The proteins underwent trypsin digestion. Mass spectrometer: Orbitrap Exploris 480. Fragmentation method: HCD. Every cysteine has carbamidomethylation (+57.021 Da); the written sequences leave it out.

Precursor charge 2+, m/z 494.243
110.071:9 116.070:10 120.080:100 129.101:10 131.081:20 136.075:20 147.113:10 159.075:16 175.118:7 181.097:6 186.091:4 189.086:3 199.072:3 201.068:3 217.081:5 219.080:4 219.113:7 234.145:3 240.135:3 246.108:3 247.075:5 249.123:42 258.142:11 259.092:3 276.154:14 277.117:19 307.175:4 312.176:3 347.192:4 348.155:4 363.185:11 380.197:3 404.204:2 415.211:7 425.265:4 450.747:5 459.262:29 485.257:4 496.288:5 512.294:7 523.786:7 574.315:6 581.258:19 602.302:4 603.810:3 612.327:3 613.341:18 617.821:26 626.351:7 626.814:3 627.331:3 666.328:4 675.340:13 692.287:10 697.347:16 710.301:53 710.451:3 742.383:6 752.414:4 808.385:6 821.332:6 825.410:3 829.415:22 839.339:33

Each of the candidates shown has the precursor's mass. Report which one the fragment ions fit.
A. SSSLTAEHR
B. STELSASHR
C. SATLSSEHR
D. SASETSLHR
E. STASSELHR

Candidate D: SASETSLHR. b and y ion matches: 2 for A, 3 for B, 5 for C, 11 for D and 4 for E.

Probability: 99%
Peak annotations: 110.071 [imm H]; 131.081 [a2]; 159.075 [b2]; 175.118 [y1]; 246.108 [b3]; 307.175 [y5++]; 312.176 [y2]; 363.185 [y6-NH3++]; 415.211 [y7++]; 425.265 [y3]; 512.294 [y4]; 613.341 [y5]; 742.383 [y6]; 829.415 [y7]